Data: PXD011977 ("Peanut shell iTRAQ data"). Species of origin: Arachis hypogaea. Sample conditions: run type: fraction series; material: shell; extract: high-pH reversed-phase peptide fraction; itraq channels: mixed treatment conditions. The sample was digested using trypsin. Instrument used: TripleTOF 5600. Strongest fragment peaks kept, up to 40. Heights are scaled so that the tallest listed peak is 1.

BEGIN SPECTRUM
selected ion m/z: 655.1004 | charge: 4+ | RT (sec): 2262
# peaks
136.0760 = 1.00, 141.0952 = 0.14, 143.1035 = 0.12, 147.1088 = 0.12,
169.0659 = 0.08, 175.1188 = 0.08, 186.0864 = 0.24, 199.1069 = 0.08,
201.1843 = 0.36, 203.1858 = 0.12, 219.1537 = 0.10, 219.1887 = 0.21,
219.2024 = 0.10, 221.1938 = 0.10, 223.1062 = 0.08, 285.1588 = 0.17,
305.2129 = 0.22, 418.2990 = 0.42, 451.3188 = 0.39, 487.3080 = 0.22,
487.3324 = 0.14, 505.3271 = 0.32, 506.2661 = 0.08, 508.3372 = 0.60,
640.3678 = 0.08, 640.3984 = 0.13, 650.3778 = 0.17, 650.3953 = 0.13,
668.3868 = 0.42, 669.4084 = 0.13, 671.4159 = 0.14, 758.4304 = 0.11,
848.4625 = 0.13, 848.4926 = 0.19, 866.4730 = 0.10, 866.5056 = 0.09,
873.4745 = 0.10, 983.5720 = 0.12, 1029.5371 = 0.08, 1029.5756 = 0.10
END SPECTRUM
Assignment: (+304.21)-LSYPTYFVGQVGQDSYGK(+304.21) - very high
Calculated mass: 2616.3685 Da; Backbone bonds with an ion: 10 of 17; Observed mass: 2616.372 Da; Order not fixed by the main ion series: P4-T5, F7-Q13
Peak assignments: {"immonium Y": 136.0760, "int. GQ": 186.0864, "int. PT": 199.1069, "cleaved tag": 305.2129, "b1": 418.2990, "y1": 451.3188, "b2": 505.3271, "y2": 508.3372, "a3": 640.3984, "b3-H2O": 650.3778, "b3": 668.3868, "y3": 671.4159, "y4": 758.4304, "b5-H2O": 848.4926, "b5": 866.5056, "y5": 873.4745, "b6": 1029.5371}